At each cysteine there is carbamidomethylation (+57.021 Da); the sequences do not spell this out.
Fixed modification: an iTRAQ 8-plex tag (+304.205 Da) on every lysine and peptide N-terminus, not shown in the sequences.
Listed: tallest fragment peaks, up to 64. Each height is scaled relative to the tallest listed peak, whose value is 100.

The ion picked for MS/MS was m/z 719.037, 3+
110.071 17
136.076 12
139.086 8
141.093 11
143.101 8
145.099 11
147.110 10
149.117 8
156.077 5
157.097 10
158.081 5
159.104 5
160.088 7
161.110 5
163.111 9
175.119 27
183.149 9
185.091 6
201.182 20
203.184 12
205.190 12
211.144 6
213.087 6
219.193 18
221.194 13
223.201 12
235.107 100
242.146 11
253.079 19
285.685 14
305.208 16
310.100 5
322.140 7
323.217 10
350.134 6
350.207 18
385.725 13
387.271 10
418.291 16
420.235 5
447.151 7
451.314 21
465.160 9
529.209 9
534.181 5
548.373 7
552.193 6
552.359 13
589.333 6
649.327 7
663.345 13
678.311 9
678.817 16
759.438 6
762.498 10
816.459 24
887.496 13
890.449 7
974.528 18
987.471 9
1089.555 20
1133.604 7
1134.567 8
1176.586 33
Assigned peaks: -
Putative peptide: no reliable match

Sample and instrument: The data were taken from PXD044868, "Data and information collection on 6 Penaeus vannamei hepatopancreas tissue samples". The sample is from Penaeus vannamei. Sample conditions: material: hepatopancreas; treatment: white spot syndrome virus infection; time: 12 h post infection. The digestion used trypsin. Acquisition instrument: Q Exactive HF.